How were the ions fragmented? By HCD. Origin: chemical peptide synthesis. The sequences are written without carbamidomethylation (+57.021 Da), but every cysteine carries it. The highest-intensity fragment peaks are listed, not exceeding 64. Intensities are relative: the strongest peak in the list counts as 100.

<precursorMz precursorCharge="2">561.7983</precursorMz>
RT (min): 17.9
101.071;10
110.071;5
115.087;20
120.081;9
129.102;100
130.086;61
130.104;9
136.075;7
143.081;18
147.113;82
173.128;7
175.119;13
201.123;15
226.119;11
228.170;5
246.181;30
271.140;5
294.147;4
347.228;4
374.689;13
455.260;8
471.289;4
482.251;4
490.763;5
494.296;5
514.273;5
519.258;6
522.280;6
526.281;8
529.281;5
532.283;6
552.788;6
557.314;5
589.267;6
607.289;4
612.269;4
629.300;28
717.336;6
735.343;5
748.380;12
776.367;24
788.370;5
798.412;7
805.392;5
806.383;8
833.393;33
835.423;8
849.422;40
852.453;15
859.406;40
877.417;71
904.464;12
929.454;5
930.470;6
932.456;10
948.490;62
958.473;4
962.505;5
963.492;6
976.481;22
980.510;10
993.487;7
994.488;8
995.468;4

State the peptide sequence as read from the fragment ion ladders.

The precursor is at m/z 561.7983, its charge is 2+, and its neutral mass is 1121.582 Da.

The y ladder begins at 19.018 (water plus a proton) and is read from the C-terminus:
y1 147.113: +128.095 = K
y2 246.181: +99.068 = V
y3 347.228: +101.047 = T
y4 494.296: +147.068 = F
y(n) 852.453: +358.157 = a gap, not read here
y(n) 980.510: +128.057 = Q
Mass difference, last y ion to MH+: 142.08 = possibly A + A

b-ion series, N-terminus onward, starting at 1.007 (a proton):
b2 143.081: +142.074 = possibly A + A
b3 271.140: +128.059 = Q
b5 514.273: +243.133 = a gap, perhaps D + K, or R + S
b6 629.300: +115.027 = D
b7 776.367: +147.067 = F
b8 877.417: +101.050 = T
b9 976.481: +99.064 = V
MH+ - H2O - last b ion: 128.10 = K

Result: [142.074]Q[243.133]DFTVK, incomplete where a mass is shown.

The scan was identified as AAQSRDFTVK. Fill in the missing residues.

AA weighs 142.074, for the gap of 142.074.
SR weighs 243.133, for the gap of 243.133.
Calculated mass 1121.583 Da; observed 1121.582 Da.

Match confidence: confident, 99%
Ions assigned: 147.113 -> y1 | 246.181 -> y2 | 347.228 -> y3 | 494.296 -> y4 | 852.453 -> y7 | 980.510 -> y8 | 490.763 -> y8++ | 526.281 -> y9++ | 143.081 -> b2 | 271.140 -> b3 | 514.273 -> b5 | 629.300 -> b6 | 776.367 -> b7 | 877.417 -> b8 | 976.481 -> b9 | 129.102 -> y1-H2O | 130.086 -> y1-NH3 | 228.170 -> y2-H2O | 835.423 -> y7-NH3 | 962.505 -> y8-H2O | 963.492 -> y8-NH3 | 482.251 -> y8-NH3++ | 612.269 -> b6-NH3 | 859.406 -> b8-H2O | 958.473 -> b9-H2O | 115.087 -> a2 | 849.422 -> a8 | 948.490 -> a9 | 552.788 -> precursor-H2O++ | 173.128 -> int. TV-CO | 201.123 -> int. TV | 101.071 -> imm(Q) | 120.081 -> imm(F) | 130.104 -> y1-H2O iso1